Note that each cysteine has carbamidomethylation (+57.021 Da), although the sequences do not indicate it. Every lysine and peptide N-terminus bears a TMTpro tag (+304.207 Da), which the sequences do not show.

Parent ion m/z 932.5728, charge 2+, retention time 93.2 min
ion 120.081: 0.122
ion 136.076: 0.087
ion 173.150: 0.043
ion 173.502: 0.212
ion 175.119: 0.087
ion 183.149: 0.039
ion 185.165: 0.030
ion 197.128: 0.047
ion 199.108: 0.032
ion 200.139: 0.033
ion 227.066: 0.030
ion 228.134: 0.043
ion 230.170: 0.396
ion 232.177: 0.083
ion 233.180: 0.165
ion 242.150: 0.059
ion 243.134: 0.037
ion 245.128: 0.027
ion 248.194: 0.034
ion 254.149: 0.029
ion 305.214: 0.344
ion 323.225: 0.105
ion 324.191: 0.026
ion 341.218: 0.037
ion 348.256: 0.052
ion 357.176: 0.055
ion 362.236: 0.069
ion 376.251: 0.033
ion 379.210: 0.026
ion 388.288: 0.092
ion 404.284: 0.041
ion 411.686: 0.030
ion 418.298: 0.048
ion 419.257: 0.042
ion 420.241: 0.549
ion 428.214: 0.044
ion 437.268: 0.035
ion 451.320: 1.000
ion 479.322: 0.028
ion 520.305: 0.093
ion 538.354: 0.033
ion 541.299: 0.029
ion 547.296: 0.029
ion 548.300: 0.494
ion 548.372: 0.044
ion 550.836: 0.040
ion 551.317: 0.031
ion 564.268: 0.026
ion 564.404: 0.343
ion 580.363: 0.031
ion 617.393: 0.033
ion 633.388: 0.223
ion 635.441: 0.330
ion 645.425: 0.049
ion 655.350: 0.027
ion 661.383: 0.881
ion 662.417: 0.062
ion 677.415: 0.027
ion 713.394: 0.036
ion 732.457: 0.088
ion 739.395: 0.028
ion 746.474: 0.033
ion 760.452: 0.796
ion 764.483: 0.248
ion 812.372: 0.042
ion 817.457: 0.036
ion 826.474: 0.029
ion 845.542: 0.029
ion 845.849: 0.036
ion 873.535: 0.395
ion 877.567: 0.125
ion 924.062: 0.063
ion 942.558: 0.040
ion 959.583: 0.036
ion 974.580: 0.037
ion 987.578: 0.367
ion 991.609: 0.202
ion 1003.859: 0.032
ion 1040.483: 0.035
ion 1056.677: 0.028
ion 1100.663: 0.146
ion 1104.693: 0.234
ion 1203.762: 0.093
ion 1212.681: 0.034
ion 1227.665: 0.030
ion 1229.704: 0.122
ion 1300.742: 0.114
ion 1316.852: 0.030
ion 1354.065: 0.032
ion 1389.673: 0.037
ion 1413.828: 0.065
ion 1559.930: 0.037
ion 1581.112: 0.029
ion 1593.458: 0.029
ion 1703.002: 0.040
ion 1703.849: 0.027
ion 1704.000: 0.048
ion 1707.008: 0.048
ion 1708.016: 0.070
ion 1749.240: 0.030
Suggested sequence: DQLVLNIEALK (0.99)
Modified residues: only the fixed ones
Error: -0.9 ppm
Measured neutral mass: 1863.131 Da
Order not shown by the fragments: none
Ion assignments:
451.320: y1
661.383: b3
760.452: b4
420.241: b1
548.300: b2
873.535: b5
987.578: b6
305.214: tag ion
564.404: y2
635.441: y3
764.483: y4
1104.693: y7
633.388: a3
991.609: y6
1100.663: b7
877.567: y5
1229.704: b8
1300.742: b9
1203.762: y8
520.305: a2
732.457: a4
1413.828: b10
924.062: p-NH3++
242.150: internal QL
357.176: internal NIE
428.214: internal NIEA
228.134: internal LN
341.218: internal QLV
974.580: y6-NH3
243.134: internal IE
959.583: a6
1212.681: b8-NH3
746.474: y4-H2O
200.139: internal LN-CO
1316.852: y9
845.542: a5

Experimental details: Derived from Rattus norvegicus. Digestion enzyme: trypsin. Mass spectrometer Orbitrap Fusion, fragmentation HCD.